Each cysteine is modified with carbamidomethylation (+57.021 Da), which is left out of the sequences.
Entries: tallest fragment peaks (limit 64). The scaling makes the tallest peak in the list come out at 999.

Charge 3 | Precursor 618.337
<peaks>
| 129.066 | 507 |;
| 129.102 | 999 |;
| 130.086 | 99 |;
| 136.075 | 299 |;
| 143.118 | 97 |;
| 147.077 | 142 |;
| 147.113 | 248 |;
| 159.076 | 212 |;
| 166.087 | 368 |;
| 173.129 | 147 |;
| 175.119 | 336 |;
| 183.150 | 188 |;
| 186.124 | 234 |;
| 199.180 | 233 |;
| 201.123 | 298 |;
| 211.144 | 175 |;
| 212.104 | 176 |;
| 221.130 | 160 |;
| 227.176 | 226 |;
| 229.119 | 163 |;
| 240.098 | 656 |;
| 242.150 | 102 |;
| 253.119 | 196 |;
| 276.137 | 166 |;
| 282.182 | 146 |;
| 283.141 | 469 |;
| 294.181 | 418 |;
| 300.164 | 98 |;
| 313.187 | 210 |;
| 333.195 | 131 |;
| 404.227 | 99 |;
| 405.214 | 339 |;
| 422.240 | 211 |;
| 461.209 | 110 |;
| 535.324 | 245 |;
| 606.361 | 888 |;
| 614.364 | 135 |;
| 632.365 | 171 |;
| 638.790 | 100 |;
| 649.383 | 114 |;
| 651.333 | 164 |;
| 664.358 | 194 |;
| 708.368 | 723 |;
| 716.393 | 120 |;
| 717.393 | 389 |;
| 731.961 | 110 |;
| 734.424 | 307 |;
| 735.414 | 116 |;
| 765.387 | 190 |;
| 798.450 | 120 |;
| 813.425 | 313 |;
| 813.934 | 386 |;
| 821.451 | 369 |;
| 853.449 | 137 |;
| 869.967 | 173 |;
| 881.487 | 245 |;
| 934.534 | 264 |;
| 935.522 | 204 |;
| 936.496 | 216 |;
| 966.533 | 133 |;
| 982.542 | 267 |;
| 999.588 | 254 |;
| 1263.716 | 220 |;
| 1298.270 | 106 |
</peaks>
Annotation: 147.113 = y1 +K | 294.181 = y2 +F | 422.240 = y3 +Q | 535.324 = y4 +L | 606.361 = y5 +A | 734.424 = y6 +Q | 881.487 = y7 +F | 982.542 = y8 +T | 1263.716 = y11 +PLA | 632.365 = y11++ | 798.450 = y14++ +FGK | 716.393 = b13++ | 129.102 = y1-H2O | 130.086 = y1-NH3 | 404.227 = y3-H2O | 405.214 = y3-NH3 | 717.393 = y6-NH3 | 240.098 = b2-H2O | 853.449 = b8-H2O | 651.333 = b12-NH3++ | 282.182 = int PLA | 313.187 = int QAL | 333.195 = int FGK
Candidate: EQFGKPLATFQALQFK, probability 99%
Formula: C88H133N21O23 | Theoretical neutral mass: 1851.9883 Da | Explained intensity: 43% | Bonds covered: 10 of 15 | Observed mass: 1851.989 Da

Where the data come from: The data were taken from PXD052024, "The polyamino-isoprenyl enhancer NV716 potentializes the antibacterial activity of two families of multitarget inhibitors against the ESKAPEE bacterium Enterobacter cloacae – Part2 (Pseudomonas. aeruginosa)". Organism of origin: Pseudomonas aeruginosa BWHPSA046. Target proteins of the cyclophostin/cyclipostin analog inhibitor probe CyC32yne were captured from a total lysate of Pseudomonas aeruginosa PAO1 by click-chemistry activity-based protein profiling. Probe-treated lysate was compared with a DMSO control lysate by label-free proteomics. Recorded for this sample: strain: PAO1; material: total cell lysate; extract: streptavidin enrichment of desthiobiotin-clicked proteins. Digestion: trypsin. Spectrometer: Q Exactive Plus. The peak lists were processed by MaxQuant, which moves fragments of known charge to their 1+ m/z.